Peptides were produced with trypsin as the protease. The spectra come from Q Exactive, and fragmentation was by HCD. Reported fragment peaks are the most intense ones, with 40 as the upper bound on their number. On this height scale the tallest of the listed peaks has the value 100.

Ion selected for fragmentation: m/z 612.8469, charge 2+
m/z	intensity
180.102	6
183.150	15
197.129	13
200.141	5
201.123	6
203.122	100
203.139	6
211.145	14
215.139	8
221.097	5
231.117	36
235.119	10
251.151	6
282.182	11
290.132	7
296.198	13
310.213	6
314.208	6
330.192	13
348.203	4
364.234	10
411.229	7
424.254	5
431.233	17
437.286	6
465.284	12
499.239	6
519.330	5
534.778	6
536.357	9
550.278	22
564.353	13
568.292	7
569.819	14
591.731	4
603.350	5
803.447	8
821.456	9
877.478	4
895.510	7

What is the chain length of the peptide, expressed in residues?
It has 11 residues.

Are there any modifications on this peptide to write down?
Modifications to report: none.

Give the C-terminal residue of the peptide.
M = methionine.

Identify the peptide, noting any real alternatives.
MVVTLIHPIAM
Confidence in the match: confident, 99%

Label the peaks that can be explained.
203.122 -> a2, 221.097 -> y2, 231.117 -> b2, 282.182 -> PIA internal, 296.198 -> VTL-18 internal, 314.208 -> VTL internal, 348.203 -> IHP internal, 364.234 -> LIH internal, 431.233 -> b4, 465.284 -> TLIH internal, 568.292 -> y5, 895.510 -> y8

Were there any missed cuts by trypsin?
No.

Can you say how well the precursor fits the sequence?
m/z (calc) = 612.8458; error = +1.8 ppm.

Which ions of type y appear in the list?
y2, y5 and y8.

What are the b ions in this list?
b2 and b4.